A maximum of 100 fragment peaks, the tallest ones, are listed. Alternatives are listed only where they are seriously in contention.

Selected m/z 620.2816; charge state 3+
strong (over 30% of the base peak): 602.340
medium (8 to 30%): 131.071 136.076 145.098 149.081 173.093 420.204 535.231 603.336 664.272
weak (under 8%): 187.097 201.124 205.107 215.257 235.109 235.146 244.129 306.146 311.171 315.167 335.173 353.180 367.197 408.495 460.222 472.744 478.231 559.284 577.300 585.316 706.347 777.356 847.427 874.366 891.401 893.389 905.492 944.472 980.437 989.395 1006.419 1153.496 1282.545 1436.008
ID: TAAAYVEFDNIEDMNR
Est. probability: 0.99
Modified residues: none | Precursor mass error: +1.4 ppm | Explained intensity: 39% | Backbone bonds with an ion: 12 of 15 | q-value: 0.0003 | From protein: RNA-binding protein, putative (PF3D7_1110400, Q8IIQ7) | Location: 187-202 | Organism: Plasmodium falciparum | Observed mass: 1857.823 Da | Stretches of unproven order: T1-A2, M14-R16
Explained peaks: imm. Y = 136.076 | a2+ = 145.098 | b2+ = 173.093 | b3+ = 244.129 | internal-AAY = 306.146 | b4+ = 315.167 | y3+ = 420.204 | b5-H2O+ = 460.222 | b5+ = 478.231 | y4+ = 535.231 | b6-H2O+ = 559.284 | b6+ = 577.300 | y5+ = 664.272 | b7+ = 706.347 | y6+ = 777.356 | y7-NH3+ = 874.366 | y7+ = 891.401 | y8-NH3+ = 989.395 | y8+ = 1006.419 | y9+ = 1153.496 | y10+ = 1282.545

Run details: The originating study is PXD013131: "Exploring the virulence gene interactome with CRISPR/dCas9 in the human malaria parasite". The sample material stems from Plasmodium falciparum 3D7. Sample details: strain: 3D7. Proteins were proteolysed with trypsin. Spectra were acquired by HCD fragmentation; the instrument was Q Exactive HF-X.